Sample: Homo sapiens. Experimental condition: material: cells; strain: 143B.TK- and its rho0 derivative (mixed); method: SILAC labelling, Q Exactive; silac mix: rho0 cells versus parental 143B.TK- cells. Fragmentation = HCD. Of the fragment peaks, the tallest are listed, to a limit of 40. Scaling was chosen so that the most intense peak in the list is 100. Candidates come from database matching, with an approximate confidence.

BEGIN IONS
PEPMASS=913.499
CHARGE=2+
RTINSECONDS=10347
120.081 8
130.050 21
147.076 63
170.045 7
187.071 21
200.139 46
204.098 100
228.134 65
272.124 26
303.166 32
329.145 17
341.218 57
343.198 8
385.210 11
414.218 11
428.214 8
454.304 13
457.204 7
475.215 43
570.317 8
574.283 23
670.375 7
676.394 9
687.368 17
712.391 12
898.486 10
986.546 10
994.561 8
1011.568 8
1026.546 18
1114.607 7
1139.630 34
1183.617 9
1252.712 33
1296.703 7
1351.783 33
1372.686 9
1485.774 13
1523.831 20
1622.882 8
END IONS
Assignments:
ion	m/z
y1	147.08
y2	204.10
y3	303.17
y5	475.22
y6	574.28
y7	687.37
y11	1114.61
y13	1372.69
y14	1485.77
b2	228.13
b3	341.22
b4	454.30
b6	712.39
b9	1026.55
b10	1139.63
b10^2	570.32
b11	1252.71
b12	1351.78
b12^2	676.39
b14	1523.83
y1-NH3	130.05
y2-NH3	187.07
y5-H2O	457.20
a2	200.14
internal VGD	272.12
internal GDVG	329.15
internal LVGD	385.21
Match: NIILEEGKEILVGDVGQ [0.99]
Calculated mass: 1824.9833 Da
Share of listed intensity explained: 87%
Source protein: Cofilin-1 (CFL1, P23528)
Position in protein: 46-62
Observed mass: 1824.983 Da
Order taken from the database: N1-I2, G7-E9, G13-D14